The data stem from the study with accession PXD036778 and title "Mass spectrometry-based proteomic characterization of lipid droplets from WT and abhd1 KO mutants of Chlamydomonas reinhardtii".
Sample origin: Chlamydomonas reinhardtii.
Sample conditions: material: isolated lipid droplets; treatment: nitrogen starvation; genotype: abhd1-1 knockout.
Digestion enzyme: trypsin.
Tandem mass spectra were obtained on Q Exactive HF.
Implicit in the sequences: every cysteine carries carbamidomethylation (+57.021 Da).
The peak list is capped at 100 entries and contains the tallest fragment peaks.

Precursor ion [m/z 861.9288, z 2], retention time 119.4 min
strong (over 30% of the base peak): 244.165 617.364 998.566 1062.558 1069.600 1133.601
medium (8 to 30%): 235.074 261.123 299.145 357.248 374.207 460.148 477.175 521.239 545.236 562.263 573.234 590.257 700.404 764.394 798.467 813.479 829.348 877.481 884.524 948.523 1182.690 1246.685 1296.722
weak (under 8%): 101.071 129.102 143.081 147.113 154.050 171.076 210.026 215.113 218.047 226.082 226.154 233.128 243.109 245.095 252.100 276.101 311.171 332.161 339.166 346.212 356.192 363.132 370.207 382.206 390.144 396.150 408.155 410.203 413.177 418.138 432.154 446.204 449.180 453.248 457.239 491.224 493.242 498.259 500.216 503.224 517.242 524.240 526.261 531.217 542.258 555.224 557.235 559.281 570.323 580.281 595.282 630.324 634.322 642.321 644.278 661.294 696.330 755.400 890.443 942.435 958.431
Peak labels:
| m/z | ion |
|---|---|
| 101.07 | imm(Q) |
| 129.10 | y1-H2O |
| 147.11 | y1 |
| 171.08 | b2-CH4SO |
| 215.11 | internal QN-CO |
| 226.15 | y2-H2O |
| 235.07 | b2 |
| 243.11 | internal QN |
| 244.17 | y2 |
| 245.10 | internal M[Oxidation]P |
| 261.12 | internal LM[Oxidation] |
| 276.10 | internal M[Oxidation]Q |
| 332.16 | internal ALM[Oxidation] |
| 356.19 | internal QNL |
| 357.25 | y3 |
| 363.13 | b3 |
| 370.21 | internal LANA |
| 374.21 | internal PYL |
| 390.14 | internal M[Oxidation]QN |
| 408.16 | internal M[Oxidation]PY |
| 413.18 | b4-CH4SO |
| 446.20 | internal NALM[Oxidation] |
| 449.18 | a4 |
| 460.15 | b4-NH3 |
| 477.18 | b4 |
| 503.22 | internal M[Oxidation]QNL |
| 521.24 | internal LM[Oxidation]PY |
| 526.26 | b5-CH4SO |
| 562.26 | a5 |
| 573.23 | b5-NH3 |
| 590.26 | b5 |
| 617.36 | y5 |
| 661.29 | b6 |
| 700.40 | y6-CH4SO |
| 764.39 | y6 |
| 813.48 | y7-CH4SO |
| 829.35 | b8-NH3 |
| 877.48 | y7 |
| 884.52 | y8-CH4SO |
| 942.44 | b9-NH3 |
| 948.52 | y8 |
| 998.57 | y9-CH4SO |
| 1062.56 | y9 |
| 1069.60 | y10-CH4SO |
| 1133.60 | y10 |
| 1182.69 | y11-CH4SO |
| 1246.69 | y11 |
| 1296.72 | y12-CH4SO |
Sequence: SM[Oxidation]QNLANALM[Oxidation]PYLPK
How sure: very high
Mods: oxidation on M2 and oxidation on M10 | Elemental formula: C75H123N19O23S2 | Monoisotopic mass: 1721.8481 Da | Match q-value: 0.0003 | Source protein: Uncharacterized protein (CHLRE_02g115800v5, A0A2K3E3B1) | Residues: 235-249 | Organism: Chlamydomonas reinhardtii | Neutral mass: 1721.843 Da | Residues whose order the peaks leave open: S1-M2, P11-Y12